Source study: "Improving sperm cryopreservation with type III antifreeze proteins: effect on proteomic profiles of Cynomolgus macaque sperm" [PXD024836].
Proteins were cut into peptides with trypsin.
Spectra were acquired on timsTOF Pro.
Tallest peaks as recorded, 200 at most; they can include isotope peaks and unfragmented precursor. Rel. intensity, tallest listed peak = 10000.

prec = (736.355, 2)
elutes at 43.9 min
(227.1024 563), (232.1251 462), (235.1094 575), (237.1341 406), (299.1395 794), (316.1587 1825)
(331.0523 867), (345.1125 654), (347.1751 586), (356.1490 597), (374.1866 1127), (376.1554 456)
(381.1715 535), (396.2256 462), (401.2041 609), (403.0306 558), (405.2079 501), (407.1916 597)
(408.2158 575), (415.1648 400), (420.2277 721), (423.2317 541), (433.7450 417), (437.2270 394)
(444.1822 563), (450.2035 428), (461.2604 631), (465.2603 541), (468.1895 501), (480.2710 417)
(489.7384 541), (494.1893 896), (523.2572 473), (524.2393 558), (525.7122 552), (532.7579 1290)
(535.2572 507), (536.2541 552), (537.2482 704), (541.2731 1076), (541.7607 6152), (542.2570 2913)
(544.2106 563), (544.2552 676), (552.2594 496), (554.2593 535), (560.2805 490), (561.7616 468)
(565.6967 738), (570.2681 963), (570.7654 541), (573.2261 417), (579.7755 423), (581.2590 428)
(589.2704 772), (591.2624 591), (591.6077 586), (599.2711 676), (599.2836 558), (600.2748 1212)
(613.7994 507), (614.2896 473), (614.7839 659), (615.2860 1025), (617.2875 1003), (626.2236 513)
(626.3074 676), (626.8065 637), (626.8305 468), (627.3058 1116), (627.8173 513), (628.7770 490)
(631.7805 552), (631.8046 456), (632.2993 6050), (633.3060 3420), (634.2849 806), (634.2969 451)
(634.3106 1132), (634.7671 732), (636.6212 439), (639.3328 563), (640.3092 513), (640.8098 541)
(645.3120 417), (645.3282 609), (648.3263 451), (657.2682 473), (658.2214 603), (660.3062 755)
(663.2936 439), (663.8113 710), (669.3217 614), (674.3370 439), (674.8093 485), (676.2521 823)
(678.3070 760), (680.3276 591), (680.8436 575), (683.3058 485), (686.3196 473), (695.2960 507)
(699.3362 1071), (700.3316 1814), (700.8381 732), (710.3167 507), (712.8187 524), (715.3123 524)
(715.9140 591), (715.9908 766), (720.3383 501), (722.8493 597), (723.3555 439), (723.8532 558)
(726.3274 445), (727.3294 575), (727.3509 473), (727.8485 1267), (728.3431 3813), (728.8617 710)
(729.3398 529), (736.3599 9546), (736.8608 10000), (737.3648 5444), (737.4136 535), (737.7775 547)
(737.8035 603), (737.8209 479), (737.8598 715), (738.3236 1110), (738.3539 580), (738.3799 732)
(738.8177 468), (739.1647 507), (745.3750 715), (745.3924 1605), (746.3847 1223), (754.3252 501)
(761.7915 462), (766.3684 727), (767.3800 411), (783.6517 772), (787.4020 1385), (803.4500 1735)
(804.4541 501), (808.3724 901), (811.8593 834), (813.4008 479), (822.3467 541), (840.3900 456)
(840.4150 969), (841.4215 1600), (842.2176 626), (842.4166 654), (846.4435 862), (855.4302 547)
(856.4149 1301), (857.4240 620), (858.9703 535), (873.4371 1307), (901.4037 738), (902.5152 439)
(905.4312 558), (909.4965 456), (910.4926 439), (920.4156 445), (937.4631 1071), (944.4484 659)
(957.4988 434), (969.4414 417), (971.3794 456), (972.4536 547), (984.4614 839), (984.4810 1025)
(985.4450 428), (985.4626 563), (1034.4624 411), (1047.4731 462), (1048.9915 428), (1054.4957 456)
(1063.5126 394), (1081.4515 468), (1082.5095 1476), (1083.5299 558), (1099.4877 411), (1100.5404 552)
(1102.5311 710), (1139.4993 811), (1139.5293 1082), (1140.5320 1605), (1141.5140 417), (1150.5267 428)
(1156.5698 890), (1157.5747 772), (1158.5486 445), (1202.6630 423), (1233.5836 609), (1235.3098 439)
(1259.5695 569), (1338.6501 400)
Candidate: GYLGPE(-18.01)QLPDC(+57.02)LK - 0.55
Assigned peaks:
316.1587,b3-H2O
420.2277,y3
437.2270,y7++
532.7579,y9-NH3++
535.2572,y4
541.2731,y9++
581.2590,b6-H2O
599.2836,b6
614.2896,y5-H2O
615.2860,y5-NH3
626.3074,y11++
626.8065,y11++ iso1
632.2993,y5
633.3060,y5 iso1
634.3106,y5 iso2
699.3362,y12-NH3++
710.3167,b7-NH3
727.3294,b7
727.3509,precursor-H2O++
727.8485,precursor-NH3++
736.3599,precursor++
736.8608,precursor++ iso1
737.3648,precursor++ iso2
745.3924,y6
840.4150,b8
855.4302,y7-H2O
856.4149,y7-NH3
857.4240,y7-NH3 iso1
873.4371,y7
937.4631,b9
984.4810,y8
1063.5126,y9-H2O